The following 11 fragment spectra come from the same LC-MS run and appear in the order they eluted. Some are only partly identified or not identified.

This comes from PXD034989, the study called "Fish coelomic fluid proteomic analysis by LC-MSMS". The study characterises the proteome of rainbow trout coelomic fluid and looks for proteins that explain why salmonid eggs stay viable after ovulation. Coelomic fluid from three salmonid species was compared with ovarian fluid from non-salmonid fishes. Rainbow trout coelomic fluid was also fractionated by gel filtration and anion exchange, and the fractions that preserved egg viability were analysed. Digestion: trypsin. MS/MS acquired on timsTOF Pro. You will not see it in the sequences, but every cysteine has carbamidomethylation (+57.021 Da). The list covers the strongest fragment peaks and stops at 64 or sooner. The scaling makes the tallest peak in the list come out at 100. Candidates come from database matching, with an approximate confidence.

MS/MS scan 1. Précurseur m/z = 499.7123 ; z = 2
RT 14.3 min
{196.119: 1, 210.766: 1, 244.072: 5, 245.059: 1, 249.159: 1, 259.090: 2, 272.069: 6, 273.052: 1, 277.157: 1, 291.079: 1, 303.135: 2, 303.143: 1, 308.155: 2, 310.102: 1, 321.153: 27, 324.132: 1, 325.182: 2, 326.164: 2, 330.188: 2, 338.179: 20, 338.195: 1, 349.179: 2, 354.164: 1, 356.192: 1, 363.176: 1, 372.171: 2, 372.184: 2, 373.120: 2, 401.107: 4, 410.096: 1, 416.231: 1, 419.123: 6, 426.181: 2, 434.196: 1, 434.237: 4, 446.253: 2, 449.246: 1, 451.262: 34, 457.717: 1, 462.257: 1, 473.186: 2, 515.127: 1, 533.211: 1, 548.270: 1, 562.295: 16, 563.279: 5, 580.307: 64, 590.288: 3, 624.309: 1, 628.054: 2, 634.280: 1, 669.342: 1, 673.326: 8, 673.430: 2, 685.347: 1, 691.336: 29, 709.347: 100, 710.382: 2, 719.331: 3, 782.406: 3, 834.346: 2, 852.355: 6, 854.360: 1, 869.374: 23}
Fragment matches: 338.179 (y2 +YR), 451.262 (y3 +I), 580.307 (y4 +E), 709.347 (y5 +E), 869.374 (y6 +C), 419.123 (b3 +ECE), 321.153 (y2-NH3), 434.237 (y3-NH3), 562.295 (y4-H2O), 563.279 (y4-NH3), 691.336 (y5-H2O), 852.355 (y6-NH3), 426.181 (y6-H2O^2+), 272.069 (b2-H2O), 401.107 (b3-H2O), 259.090 (internal EE), 354.164 (internal EEI-H2O), 372.171 (internal EEI)
Sequence: ECEEIYR
Estimated confidence: 0.99
Modifications: only the fixed ones; Molecular formula: C41H63N11O16S; Calculated mass: 997.4175 Da; Backbone bonds with an ion: 5 of 6; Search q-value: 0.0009

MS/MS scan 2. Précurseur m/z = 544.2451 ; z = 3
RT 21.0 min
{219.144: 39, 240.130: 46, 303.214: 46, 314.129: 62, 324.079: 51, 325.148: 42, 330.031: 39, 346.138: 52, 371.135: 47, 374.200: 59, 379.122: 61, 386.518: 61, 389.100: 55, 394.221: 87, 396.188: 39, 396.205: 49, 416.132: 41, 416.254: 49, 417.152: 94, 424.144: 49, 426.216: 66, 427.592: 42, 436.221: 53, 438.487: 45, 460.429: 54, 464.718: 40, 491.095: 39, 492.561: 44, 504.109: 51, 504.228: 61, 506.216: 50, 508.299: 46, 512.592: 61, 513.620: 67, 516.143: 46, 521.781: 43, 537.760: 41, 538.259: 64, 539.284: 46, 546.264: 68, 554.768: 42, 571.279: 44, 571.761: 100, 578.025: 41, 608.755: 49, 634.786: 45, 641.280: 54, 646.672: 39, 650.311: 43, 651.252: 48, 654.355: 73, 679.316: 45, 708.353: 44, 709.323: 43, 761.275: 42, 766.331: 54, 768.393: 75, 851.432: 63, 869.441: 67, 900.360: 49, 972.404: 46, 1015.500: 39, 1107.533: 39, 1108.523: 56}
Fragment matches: 654.355 (y5), 768.393 (y6 +N), 869.441 (y7 +T), 766.331 (y12^2+), 346.138 (b3 +VDM), 851.432 (y7-H2O), 426.216 (y7-H2O^2+), 1107.533 (y9-H2O), 1108.523 (y9-NH3), 554.768 (y9-NH3^2+), 634.786 (y10-NH3^2+)
Sequence: VDMCQQTNELQHK
Estimated confidence: 0.90
Modifications: only the fixed ones; Molecular formula: C65H107N21O24S2; Calculated mass: 1629.7239 Da; Backbone bonds with an ion: 5 of 12; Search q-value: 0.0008

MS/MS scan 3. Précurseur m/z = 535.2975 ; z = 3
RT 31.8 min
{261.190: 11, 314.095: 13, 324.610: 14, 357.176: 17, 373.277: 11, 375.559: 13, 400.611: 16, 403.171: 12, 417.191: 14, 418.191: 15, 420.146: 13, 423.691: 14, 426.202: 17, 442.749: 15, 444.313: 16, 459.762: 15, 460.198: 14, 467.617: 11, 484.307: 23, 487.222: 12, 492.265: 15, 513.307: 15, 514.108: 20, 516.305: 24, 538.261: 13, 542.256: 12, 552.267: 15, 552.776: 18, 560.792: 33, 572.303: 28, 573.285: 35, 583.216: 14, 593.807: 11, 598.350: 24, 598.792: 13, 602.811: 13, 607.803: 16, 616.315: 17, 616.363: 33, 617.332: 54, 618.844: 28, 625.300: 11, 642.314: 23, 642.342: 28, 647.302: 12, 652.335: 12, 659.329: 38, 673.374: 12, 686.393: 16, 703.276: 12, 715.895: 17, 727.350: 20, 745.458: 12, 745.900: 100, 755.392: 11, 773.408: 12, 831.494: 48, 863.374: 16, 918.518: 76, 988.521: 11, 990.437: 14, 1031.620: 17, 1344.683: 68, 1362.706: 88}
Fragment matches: 373.277 (y3 +LLK), 616.363 (y5 +DQ), 831.494 (y7 +SK), 918.518 (y8 +S), 459.762 (y8^2+), 1031.620 (y9 +L), 516.305 (y9^2+), 617.332 (y11^2+ +SD), 1362.706 (y12 +E), 745.900 (y13^2+ +K), 573.285 (b5), 773.408 (b7 +LS), 988.521 (b9 +SK), 616.315 (b11^2+ +DQ), 1344.683 (b12 +L), 484.307 (y4-NH3), 598.350 (y5-H2O), 755.392 (b7-H2O), 607.803 (b11-NH3^2+), 357.176 (internal DQL), 418.191 (internal SSKD), 460.198 (internal KESD)
Sequence: LKESDLSSKDQLLK
Estimated confidence: 0.99
Modifications: none; Molecular formula: C69H122N18O25; Calculated mass: 1602.8829 Da; Backbone bonds with an ion: 9 of 13; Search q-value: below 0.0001; Protein: Very low-density lipoprotein receptor-like (lrp13, A0A8C9ZWA4)

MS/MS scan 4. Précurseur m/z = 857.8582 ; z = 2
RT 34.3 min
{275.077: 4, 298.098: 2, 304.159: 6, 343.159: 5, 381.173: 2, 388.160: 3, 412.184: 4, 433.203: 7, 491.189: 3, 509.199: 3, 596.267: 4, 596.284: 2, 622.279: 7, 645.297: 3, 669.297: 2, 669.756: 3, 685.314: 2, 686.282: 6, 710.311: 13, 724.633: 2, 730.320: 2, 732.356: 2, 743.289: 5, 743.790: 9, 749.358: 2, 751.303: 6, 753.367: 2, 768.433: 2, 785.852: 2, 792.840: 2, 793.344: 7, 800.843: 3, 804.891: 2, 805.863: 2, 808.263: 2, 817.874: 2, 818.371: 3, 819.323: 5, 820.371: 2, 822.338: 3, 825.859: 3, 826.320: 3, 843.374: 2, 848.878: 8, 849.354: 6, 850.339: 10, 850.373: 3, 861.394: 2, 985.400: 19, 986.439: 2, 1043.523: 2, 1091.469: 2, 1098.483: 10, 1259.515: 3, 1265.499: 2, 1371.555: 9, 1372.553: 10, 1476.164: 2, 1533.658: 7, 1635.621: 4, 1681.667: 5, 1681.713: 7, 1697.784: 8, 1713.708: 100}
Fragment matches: 304.159 (y2 +ER), 433.203 (y3 +E), 596.267 (y4 +Y), 710.311 (y5 +N), 985.400 (y7 +QM[Oxidation]), 1098.483 (y8 +L), 1372.553 (y10 +NC), 751.303 (y11^2+ +E), 800.843 (y12^2+ +V), 343.159 (b4), 730.320 (b7 +NCL), 793.344 (y6-CH4SO), 1265.499 (b11-NH3), 825.859 (precursor-CH4SO^2+), 849.354 (precursor-NH3^2+), 388.160 (internal NCL)
Sequence: GGVENCLQM[Oxidation]NYEER
Estimated confidence: 0.99
Modifications: oxidation on M9; Molecular formula: C68H107N21O27S2; Calculated mass: 1713.7087 Da; Backbone bonds with an ion: 9 of 13; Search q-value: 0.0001; Protein: C-type lectin domain-containing protein (LOC116046618, A0A8C9Z4X0)

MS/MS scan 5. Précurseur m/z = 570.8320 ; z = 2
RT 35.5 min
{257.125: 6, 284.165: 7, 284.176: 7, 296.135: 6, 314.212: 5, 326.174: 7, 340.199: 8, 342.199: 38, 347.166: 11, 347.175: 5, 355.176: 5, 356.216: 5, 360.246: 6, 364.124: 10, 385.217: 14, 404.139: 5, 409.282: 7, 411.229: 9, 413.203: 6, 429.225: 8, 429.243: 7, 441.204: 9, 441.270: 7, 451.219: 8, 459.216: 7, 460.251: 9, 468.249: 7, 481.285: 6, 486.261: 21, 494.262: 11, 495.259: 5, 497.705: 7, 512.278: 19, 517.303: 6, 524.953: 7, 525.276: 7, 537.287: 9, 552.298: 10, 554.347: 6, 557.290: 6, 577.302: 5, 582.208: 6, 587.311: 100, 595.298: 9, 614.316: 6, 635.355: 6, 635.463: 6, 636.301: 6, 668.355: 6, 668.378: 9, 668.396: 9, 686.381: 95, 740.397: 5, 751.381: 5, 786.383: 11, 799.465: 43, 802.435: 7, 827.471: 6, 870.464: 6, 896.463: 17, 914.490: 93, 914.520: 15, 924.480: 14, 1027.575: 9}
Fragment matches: 284.176 (y2 +HK), 385.217 (y3 +T), 486.261 (y4 +T), 587.311 (y5 +T), 686.381 (y6 +V), 799.465 (y7 +I), 914.490 (y8 +D), 1027.575 (y9 +L), 342.199 (b3 +LLD), 554.347 (b5 +IV), 468.249 (y4-H2O), 668.378 (y6-H2O), 896.463 (y8-H2O), 314.212 (a3), 441.204 (internal TTTH), 441.270 (internal LDIV)
Sequence: LLDIVTTTHK
Estimated confidence: 0.99
Modifications: none; Molecular formula: C51H89N13O16; Calculated mass: 1139.6550 Da; Backbone bonds with an ion: 8 of 9; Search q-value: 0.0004; Protein: Beta-hexosaminidase (hexb, A0A8D0AI13)

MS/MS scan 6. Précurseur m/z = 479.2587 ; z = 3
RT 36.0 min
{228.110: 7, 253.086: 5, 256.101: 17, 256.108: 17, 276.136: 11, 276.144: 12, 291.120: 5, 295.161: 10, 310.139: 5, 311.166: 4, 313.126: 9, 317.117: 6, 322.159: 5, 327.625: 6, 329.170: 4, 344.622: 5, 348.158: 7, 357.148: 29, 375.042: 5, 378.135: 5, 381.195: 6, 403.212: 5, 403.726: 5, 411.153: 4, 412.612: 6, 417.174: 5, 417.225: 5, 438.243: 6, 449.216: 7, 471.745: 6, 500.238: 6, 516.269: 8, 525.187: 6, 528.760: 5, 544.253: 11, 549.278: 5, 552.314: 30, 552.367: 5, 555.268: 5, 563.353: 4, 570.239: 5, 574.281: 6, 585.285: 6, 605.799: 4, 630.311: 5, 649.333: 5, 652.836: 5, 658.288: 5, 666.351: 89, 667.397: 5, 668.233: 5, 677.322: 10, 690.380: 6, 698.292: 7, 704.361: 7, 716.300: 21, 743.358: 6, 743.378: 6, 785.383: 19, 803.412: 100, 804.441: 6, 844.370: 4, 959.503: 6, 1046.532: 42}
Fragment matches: 552.314 (y4), 666.351 (y5 +N), 803.412 (y6 +H), 959.503 (y8 +GV), 1046.532 (y9 +S), 649.333 (y5-NH3), 471.745 (y8-NH3^2+), 652.836 (y11-H2O^2+)
Sequence: IIYSGVHNTLYR
Estimated confidence: 0.90
Modifications: none; Molecular formula: C66H102N18O18; Calculated mass: 1434.7619 Da; Backbone bonds with an ion: 5 of 11; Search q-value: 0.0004; Protein: Complement component C7 (c7a, A0A8C9X028)

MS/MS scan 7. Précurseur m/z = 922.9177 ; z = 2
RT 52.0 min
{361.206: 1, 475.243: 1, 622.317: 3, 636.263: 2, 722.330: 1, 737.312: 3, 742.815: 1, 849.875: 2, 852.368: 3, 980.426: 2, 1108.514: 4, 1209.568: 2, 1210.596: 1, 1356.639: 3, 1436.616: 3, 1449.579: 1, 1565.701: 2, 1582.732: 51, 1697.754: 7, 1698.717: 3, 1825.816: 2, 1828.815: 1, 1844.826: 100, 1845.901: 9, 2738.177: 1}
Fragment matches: 361.206 (y3 +VDK), 475.243 (y4 +N), 622.317 (y5 +F), 852.368 (y7 +DD), 980.426 (y8 +Q), 1108.514 (y9 +K), 1209.568 (y10 +T), 1356.639 (y11 +F), 1582.732 (y13 +PE), 1697.754 (y14 +D), 636.263 (b5), 737.312 (b6 +T), 742.815 (b12^2+), 1698.717 (b14 +VD), 1844.826 (precursor)
Sequence: FDPEFTKQDDFNVDK
Estimated confidence: 0.99
Modifications: none; Molecular formula: C83H117N19O29; Calculated mass: 1843.8265 Da; Backbone bonds with an ion: 11 of 14; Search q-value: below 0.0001; Protein: Thyroxine-binding globulin (LOC116057271, A0A8D0ATM5)

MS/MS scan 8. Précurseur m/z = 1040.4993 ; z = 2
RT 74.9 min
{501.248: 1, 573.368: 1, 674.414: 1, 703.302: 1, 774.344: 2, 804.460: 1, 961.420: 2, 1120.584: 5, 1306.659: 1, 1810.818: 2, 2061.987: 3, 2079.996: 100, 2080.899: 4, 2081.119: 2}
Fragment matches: 573.368 (y5), 674.414 (y6 +T), 1120.584 (y10), 1306.659 (y11 +W), 1810.818 (y16), 501.248 (b5), 703.302 (b7 +SD), 774.344 (b8 +A), 2079.996 (precursor)
Sequence: LGVACSDAWSTEETATLLR
Estimated confidence: 0.90
Modifications: only the fixed ones; Molecular formula: C88H142N24O32S; Calculated mass: 2078.9943 Da; Backbone bonds with an ion: 7 of 18; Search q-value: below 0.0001; Protein: Si:ch1073-126c3.2 (si:ch1073-126c3.2, A0A8C9YB27)

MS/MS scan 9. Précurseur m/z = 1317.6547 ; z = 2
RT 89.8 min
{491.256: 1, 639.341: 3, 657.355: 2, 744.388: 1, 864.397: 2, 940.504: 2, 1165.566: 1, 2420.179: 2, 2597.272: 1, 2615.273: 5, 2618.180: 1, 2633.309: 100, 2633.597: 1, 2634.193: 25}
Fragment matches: 940.504 (y8)
Sequence: VQYSLTIVDTPGFGDTRGISHDQK
Estimated confidence: 0.60
Alternatives: TLQQSVSPVTDNVVSTISDATSDLR at M+1, 0.15

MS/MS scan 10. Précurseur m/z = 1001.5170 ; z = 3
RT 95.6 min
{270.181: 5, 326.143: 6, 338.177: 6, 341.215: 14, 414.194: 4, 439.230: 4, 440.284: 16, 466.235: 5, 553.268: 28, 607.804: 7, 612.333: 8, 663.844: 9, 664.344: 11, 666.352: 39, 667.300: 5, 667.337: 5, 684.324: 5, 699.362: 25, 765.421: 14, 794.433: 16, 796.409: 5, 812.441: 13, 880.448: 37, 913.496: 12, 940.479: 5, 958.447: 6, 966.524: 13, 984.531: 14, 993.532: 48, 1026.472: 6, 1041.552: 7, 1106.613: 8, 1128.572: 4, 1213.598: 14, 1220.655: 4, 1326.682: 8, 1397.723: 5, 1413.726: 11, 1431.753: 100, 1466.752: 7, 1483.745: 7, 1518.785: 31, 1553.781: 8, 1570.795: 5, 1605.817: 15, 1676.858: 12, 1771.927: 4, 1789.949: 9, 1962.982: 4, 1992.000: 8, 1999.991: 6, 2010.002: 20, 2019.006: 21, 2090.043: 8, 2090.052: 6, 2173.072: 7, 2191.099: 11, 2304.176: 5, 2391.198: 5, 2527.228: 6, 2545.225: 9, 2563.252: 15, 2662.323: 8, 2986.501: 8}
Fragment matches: 338.177 (y2 +YR), 466.235 (y3 +Q), 553.268 (y4 +S), 666.352 (y5 +L), 765.421 (y6 +V), 880.448 (y7 +D), 993.532 (y8 +L), 1106.613 (y9 +I), 1220.655 (y10 +N), 1431.753 (y12 +PN), 1518.785 (y13 +S), 1605.817 (y14 +S), 1676.858 (y15 +A), 1789.949 (y16 +I), 270.181 (b3 +VVA), 341.215 (b4 +A), 440.284 (b5 +V), 612.333 (b7 +GD), 699.362 (b8 +S), 812.441 (b9 +L), 913.496 (b10 +T), 984.531 (b11 +A), 1041.552 (b12 +G), 1570.795 (b18), 1413.726 (y12-H2O), 1771.927 (y16-H2O), 1999.991 (y19-H2O), 2173.072 (y21-NH3), 2545.225 (y25-NH3), 794.433 (b9-H2O), 966.524 (b11-H2O), 1466.752 (b17-NH3), 1553.781 (b18-NH3), 1992.000 (b22-NH3), 326.143 (internal PNN), 439.230 (internal PNNI), 667.337 (internal PNNILD)
Sequence: VVAAVGDSLTAGNGIASSPNNILDVLSQYR at M+1
Estimated confidence: 0.90
Modifications: none; Molecular formula: C129H213N37O45; Calculated mass: 3000.5516 Da; Backbone bonds with an ion: 23 of 29

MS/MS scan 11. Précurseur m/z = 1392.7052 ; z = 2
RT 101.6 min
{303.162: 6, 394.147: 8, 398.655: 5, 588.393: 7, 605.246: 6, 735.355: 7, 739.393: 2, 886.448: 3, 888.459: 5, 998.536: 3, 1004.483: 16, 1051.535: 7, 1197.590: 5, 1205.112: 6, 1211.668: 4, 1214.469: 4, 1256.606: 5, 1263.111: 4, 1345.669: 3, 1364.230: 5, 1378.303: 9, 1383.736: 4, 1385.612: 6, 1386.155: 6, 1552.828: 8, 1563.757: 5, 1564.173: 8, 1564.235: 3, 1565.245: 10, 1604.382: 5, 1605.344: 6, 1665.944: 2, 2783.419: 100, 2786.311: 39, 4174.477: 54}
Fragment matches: 735.355 (y7), 1004.483 (y10 +PTA), 1345.669 (y13 +ILD), 998.536 (b9), 1552.828 (b14), 1665.944 (b15 +L), 1383.736 (precursor-H2O^2+)
Sequence: IAEEITVELVINDILDPTADDVTASK
Estimated confidence: 0.60